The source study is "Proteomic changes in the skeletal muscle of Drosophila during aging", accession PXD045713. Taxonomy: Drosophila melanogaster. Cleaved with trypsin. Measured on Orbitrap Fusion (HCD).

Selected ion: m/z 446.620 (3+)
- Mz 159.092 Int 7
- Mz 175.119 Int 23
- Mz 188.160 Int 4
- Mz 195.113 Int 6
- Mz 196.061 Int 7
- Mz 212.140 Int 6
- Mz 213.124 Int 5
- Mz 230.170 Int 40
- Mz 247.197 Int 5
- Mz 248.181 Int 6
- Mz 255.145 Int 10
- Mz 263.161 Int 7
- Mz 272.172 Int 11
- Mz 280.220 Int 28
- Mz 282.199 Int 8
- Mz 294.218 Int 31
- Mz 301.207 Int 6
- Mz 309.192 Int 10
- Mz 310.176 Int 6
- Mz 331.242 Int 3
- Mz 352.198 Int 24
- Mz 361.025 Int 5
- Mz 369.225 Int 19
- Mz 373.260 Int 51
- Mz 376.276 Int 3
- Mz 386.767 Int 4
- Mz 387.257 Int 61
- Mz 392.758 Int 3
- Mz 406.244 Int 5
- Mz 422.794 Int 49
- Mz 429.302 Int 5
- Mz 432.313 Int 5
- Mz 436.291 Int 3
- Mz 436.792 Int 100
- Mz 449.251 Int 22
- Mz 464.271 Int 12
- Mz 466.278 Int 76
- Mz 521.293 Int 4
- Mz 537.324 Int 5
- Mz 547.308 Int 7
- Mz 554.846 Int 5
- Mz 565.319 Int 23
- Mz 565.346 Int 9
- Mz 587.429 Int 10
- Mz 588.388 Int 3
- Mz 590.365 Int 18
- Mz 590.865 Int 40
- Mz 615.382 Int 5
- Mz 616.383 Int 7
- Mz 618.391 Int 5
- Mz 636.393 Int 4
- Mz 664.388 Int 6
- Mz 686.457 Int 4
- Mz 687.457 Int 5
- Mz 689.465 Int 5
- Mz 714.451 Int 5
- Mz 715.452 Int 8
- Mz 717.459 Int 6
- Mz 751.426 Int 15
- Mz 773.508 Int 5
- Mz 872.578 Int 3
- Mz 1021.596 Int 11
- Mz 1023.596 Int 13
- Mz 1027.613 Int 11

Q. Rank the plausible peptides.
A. [TMT6plex]-K[TMT6plex]WVPPPR, 0.99

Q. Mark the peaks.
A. 175.12 y1 +R; 272.17 y2 +P; 369.23 y3 +P; 466.28 y4 +P; 565.35 y5 +V; 751.43 y6 +W; 587.43 b1 +[TMT6plex]-K[TMT6plex]; 294.22 b1^2; 773.51 b2 +W; 387.26 b2^2; 872.58 b3 +V; 436.79 b3^2; 255.15 y2-NH3; 352.20 y3-NH3; 449.25 y4-NH3; 195.11 int. PP; 159.09 Imm-W; 230.17 whole tag

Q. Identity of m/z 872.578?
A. That peak, m/z 872.578, is b3: the first 3 residues (KWV), charge 1+.

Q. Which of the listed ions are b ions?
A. b1, b2 and b3.